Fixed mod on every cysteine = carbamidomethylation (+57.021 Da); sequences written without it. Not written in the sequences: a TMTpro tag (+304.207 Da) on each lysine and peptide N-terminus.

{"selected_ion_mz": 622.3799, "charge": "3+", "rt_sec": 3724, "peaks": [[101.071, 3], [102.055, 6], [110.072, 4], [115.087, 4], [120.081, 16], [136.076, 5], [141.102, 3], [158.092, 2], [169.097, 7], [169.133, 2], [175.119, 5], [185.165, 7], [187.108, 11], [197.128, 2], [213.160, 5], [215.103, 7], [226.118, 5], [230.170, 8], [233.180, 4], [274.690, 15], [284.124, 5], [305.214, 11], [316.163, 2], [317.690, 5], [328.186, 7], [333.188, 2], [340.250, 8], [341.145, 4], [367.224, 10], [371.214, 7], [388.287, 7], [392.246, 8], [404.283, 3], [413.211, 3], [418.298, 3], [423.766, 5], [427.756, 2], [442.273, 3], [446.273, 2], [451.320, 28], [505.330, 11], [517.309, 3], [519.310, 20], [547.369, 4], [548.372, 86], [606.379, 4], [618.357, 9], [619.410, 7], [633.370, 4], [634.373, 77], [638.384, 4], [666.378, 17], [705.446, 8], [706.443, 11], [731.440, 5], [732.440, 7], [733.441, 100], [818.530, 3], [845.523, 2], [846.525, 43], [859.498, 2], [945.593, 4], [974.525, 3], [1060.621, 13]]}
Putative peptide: SIEVLVDVSAPK (high, 99%)
Modified residues: only the fixed ones; Formula: C72[13C]14H147N15[15N]4O25; Calculated mass: 1864.1167 Da; Precursor error: +0.6 ppm; Cleavages seen: 11 of 11; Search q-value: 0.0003; Protein match: Protein AHNAK2 (AHNAK2, Q8IVF2); Taxon: Homo sapiens; Neutral mass: 1864.118 Da
Explained peaks: 102.055 [imm E] | 141.102 [internal AP-CO] | 169.097 [internal AP] | 185.165 [internal VL-CO] | 187.108 [internal VS] | 213.160 [internal VL] | 215.103 [internal VD] | 274.690 [y2²⁺] | 305.214 [whole tag] | 328.186 [internal LVD] | 392.246 [b1] | 451.320 [y1] | 505.330 [b2] | 548.372 [y2] | 606.379 [a3] | 619.410 [y3] | 634.373 [b3] | 705.446 [a4] | 706.443 [y4] | 733.441 [b4] | 818.530 [a5] | 846.525 [b5] | 945.593 [b6] | 1060.621 [b7]

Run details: The sample was sourced from Homo sapiens. Sample details: strain: PC3; fraction: 12. The enzyme used for digestion was trypsin. Fragment spectra were generated by HCD and measured on Q Exactive.